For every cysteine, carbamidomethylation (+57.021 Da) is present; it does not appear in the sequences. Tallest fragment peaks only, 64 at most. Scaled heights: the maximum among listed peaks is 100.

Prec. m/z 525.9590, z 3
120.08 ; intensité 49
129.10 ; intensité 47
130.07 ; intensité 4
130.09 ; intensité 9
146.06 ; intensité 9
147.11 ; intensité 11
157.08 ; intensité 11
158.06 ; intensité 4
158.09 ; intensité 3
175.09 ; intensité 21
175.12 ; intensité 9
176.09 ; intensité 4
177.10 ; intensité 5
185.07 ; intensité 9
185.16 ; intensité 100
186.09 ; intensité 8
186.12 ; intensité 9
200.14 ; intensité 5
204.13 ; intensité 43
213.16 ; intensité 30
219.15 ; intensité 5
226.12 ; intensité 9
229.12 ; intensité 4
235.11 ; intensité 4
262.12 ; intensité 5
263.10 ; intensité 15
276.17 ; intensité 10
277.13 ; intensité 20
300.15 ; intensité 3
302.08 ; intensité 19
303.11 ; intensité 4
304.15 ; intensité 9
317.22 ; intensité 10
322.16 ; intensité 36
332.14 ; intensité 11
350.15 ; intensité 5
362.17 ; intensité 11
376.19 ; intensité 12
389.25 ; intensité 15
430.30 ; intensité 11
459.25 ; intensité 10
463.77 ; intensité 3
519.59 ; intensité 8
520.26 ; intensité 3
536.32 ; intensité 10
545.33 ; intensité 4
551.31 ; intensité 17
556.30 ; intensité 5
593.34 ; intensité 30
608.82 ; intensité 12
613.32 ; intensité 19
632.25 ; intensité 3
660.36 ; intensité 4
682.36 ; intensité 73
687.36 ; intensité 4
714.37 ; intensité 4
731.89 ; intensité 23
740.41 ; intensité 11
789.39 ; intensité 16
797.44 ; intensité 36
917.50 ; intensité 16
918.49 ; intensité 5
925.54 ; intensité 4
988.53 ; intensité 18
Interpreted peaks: 120.08 [immonium F], 129.10 [y1-H2O], 130.09 [y1-NH3], 147.11 [y1], 185.16 [a2], 186.12 [y2-H2O], 200.14 [AK internal], 204.13 [y2], 213.16 [b2], 229.12 [DL internal], 235.11 [FD-CO internal], 263.10 [FD internal], 300.15 [DLA internal], 317.22 [y3], 362.17 [VFD internal], 376.19 [FDL internal], 430.30 [y4], 459.25 [y8++], 545.33 [y5], 551.31 [y10++], 608.82 [y11++], 660.36 [y6], 682.36 [y12++], 731.89 [y13++], 917.50 [y8], 988.53 [y9]
Leading candidate: IVFDLAKEDDLLGK 0.99
Modifications: none
Molecular formula: C72H118N16O23
Monoisotopic mass: 1574.8556 Da
Bond coverage: 12 of 13
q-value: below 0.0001
Neutral mass: 1574.855 Da

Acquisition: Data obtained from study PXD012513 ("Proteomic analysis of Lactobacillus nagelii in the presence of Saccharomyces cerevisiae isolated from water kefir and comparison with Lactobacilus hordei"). The sample: organism: Liquorilactobacillus hordei; strain: TMW 1.1822; material: whole culture cells; treatment: none (single culture); time: 10 hour; medium: water kefir medium. Cleaved with trypsin. MS2 spectra: HCD, acquired on Q Exactive HF.